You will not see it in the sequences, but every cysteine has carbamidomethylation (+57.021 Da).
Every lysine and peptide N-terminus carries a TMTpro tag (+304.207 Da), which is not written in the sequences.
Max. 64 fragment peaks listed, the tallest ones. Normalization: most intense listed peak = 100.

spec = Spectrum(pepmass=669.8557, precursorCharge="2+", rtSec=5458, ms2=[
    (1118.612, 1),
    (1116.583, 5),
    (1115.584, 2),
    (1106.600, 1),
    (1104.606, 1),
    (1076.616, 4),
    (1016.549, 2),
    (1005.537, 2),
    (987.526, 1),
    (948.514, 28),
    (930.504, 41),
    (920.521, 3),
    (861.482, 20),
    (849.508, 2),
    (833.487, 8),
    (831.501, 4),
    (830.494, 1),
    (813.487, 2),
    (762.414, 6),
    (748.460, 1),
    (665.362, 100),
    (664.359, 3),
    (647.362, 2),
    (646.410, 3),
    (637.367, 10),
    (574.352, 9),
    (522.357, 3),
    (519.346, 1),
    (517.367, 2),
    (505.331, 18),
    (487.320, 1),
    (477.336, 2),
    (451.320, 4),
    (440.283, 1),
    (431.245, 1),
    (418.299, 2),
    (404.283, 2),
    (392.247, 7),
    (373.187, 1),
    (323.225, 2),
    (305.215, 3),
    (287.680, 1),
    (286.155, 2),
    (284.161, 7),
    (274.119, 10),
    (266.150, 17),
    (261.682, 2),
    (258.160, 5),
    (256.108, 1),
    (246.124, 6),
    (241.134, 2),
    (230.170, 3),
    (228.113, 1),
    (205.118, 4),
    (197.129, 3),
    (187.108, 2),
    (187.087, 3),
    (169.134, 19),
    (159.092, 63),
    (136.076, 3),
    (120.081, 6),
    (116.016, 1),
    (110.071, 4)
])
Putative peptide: SLCPVSWVS
Estimated confidence: firm
Next best: none close
Formula: C54[13C]7H96N12[15N]2O17S
Theoretical neutral mass: 1337.6974 Da
Bond coverage: 7 of 8
Stretches of unproven order: V8-S9
Peak identities: immonium W (159.092), int PV-CO (169.134), y2-H2O (187.108), int PV (197.129), y2 (205.118), int SW-CO (246.124), int SW-H2O (256.108), int WV-CO (258.160), int PVS-H2O (266.150), int SW (274.119), int PVS (284.161), int WV (286.155), intact tag (305.215), y3-H2O (373.187), b1 (392.247), a2 (477.336), b2-H2O (487.320), b2 (505.331), a3 (637.367), b3 (665.362), b4 (762.414), a5 (833.487), b5 (861.482), a6 (920.521), b6-H2O (930.504), b6 (948.514), b7-H2O (1116.583)

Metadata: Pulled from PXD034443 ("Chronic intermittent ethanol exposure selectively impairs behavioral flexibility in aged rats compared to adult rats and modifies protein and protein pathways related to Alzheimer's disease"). Organism(s): Rattus norvegicus. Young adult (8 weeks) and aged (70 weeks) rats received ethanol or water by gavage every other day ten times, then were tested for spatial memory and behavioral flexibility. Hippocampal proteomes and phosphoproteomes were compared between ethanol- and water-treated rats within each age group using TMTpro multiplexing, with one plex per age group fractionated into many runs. Recorded for this sample: material: hippocampus; time: young adult (8 weeks old at start); tmt mix: ethanol gavage and water gavage rats; fraction: 10. Digestion enzyme: trypsin. Run on Q Exactive HF.